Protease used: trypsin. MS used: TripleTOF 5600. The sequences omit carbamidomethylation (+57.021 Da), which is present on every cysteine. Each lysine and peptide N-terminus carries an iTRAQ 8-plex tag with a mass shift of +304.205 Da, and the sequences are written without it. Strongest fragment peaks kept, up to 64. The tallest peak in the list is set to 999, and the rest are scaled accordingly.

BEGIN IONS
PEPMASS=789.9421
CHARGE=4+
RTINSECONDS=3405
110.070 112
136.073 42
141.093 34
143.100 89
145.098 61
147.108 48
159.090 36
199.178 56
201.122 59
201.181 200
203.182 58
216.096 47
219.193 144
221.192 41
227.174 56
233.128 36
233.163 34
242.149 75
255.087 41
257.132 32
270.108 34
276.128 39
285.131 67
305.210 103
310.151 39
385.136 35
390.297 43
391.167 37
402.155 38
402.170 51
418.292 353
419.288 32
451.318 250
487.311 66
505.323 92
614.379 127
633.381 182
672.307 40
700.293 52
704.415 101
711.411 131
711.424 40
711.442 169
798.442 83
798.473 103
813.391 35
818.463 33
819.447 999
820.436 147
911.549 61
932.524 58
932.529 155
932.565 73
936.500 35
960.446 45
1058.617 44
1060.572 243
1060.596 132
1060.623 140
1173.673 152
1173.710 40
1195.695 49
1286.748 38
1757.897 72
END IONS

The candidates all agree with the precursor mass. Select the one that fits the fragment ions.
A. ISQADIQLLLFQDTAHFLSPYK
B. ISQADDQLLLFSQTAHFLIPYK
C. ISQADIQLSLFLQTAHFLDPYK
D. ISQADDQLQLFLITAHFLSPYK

A
Matched b and y ions by option: 18 for A, 9 for B, 12 for C and 13 for D.

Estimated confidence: confident, 99%
Ions assigned: y1 (451.318); y2 (614.379); y3 (711.442); y4 (798.473); y5 (911.549); y6 (1058.617); y7 (1195.695); y12 (1757.897); y18+++ (818.463); b1 (418.292); b2 (505.323); b3 (633.381); b4 (704.415); b5 (819.447); b6 (932.529); b7 (1060.596); b8 (1173.673); b9 (1286.748); b2-H2O (487.311); a1 (390.297); LL-CO internal (199.178); LS internal (201.122); SQ internal (216.096); LL internal (227.174); IQ internal (242.149); HF internal (285.131); TAH internal (310.151); Imm-H (110.070); Imm-Y (136.073); cleaved tag (305.210)